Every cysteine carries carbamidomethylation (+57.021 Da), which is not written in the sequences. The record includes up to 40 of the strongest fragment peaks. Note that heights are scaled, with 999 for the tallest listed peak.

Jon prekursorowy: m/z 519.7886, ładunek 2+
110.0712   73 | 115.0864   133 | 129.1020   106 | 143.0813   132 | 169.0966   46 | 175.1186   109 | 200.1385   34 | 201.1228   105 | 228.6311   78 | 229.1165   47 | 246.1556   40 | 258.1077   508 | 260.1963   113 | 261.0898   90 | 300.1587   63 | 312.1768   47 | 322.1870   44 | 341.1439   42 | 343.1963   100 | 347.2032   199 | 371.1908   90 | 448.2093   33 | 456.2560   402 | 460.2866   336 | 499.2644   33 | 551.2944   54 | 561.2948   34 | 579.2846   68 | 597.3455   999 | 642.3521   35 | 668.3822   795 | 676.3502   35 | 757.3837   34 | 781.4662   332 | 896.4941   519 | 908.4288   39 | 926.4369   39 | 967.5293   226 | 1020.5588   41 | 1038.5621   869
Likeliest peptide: AADLAHITAR (confidence 0.99)
Share of listed intensity explained: 81%
Bond coverage: 9 of 9
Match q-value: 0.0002
Measured neutral mass: 1037.563 Da
Order not shown by the fragments: none
Assigned peaks:
* 597.3455 = y5
* 1038.5621 = precursor
* 668.3822 = y6
* 896.4941 = y8
* 258.1077 = b3
* 460.2866 = y4
* 781.4662 = y7
* 967.5293 = y9
* 347.2032 = y3
* 115.0864 = a2
* 143.0813 = b2
* 175.1186 = y1
* 201.1228 = int. DL-CO
* 343.1963 = a4
* 371.1908 = b4
* 110.0712 = Imm-H
* 579.2846 = b6
* 551.2944 = a6
* 229.1165 = int. DL
* 322.1870 = int. LAH
* 246.1556 = y2

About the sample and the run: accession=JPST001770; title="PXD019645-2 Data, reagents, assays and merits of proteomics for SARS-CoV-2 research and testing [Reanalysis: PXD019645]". Proteins were digested with trypsin. Run on Orbitrap Fusion Lumos.